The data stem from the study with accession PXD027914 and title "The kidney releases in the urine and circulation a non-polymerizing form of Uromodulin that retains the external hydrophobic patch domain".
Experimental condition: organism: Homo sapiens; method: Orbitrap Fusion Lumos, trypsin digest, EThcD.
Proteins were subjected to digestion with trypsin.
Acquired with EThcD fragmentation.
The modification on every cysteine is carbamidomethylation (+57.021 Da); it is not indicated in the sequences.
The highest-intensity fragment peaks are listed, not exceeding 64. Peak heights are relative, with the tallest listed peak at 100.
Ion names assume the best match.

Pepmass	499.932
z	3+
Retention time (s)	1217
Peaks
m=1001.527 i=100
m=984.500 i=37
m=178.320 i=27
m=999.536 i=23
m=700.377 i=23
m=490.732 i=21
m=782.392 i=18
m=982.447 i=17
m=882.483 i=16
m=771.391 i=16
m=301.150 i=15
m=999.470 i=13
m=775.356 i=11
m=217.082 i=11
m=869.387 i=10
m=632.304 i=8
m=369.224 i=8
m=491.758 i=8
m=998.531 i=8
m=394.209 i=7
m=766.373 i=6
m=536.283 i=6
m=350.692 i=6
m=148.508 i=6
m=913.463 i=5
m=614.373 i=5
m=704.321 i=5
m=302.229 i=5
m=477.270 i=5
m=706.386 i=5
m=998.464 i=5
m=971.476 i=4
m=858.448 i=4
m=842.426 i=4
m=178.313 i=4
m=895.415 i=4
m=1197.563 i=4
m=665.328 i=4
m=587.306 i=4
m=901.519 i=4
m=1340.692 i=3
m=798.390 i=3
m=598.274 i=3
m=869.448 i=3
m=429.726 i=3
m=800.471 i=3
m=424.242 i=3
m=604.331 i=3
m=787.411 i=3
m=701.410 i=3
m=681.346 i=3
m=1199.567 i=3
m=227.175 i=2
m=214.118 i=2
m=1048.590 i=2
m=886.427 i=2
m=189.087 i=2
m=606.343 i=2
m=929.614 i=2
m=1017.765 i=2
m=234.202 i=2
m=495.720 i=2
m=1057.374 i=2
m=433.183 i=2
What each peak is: 598.274 = z4 | 798.390 = z6 | 1197.563 = z10 | 302.229 = c2 | 614.373 = c5 | 701.410 = c6 | 800.471 = c7 | 901.519 = c8 | 1048.590 = c9 | 1340.692 = c11 | 886.427 = z7+H
Top candidate: RKNPTSVTFYER (confidence 0.90)
Calculated monoisotopic mass: 1496.7736 Da | Intensity explained: 7% | Backbone bonds with an ion: 7 of 11 | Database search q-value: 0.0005 | Precursor neutral mass: 1496.774 Da